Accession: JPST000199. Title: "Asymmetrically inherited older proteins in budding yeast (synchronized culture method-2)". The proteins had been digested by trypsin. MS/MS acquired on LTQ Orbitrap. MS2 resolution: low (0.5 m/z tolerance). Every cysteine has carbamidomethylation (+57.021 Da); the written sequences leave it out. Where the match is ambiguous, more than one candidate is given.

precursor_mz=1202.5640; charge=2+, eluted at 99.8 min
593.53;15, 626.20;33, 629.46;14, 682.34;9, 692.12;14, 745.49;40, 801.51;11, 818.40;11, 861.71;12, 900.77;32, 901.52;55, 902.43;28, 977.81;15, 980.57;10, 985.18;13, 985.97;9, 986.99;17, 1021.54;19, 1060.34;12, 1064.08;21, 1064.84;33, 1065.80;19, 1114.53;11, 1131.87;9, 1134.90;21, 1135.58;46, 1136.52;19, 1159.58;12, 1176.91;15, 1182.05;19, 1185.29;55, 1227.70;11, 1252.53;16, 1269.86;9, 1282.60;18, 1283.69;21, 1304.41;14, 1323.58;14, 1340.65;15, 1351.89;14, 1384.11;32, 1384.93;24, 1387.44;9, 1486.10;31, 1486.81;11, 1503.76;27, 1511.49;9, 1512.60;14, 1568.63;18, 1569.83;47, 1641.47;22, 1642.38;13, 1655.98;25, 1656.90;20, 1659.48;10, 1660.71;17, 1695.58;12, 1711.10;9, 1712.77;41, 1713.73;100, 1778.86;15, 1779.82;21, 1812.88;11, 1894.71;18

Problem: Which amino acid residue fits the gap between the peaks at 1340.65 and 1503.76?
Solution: Difference 163.11, in line with tyrosine (Y) (residue mass 163.06).

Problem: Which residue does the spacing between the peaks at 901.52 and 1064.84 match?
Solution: It works out to 163.32, which fits tyrosine (Y) (residue mass 163.06).

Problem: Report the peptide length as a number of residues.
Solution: Peptide length = 22 residues.

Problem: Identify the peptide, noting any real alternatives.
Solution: GDIFCVGSGQTFAYGVLDSNYK[Label:13C(6)]
Confidence in the match: 99%
Lower-ranked matches: n/a

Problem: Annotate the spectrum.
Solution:
745.49: y6
901.52: y8
1064.84: y9
1135.58: y10
1282.60: y11
1384.11: y12
1568.63: y14
1655.98: y15
1712.77: y16
1060.34: y19^2
593.53: b5
1021.54: b10
1340.65: b13
1503.76: b14
818.40: b8-H2O
1252.53: b12-NH3
1323.58: b13-NH3
1486.81: b14-NH3
902.43: y8+i
1065.80: y9+i
1136.52: y10+i
1384.93: y12+i
1656.90: y15+i

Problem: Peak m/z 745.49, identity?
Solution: The peak at m/z 745.49 comes from y6, that is, the last 6 residues (LDSNYK), charge 1+.

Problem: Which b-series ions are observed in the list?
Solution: b5, b10, b13 and b14.

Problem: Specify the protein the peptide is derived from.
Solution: Proteasome subunit beta type-5 (PRE2, P30656), residues 199 to 220.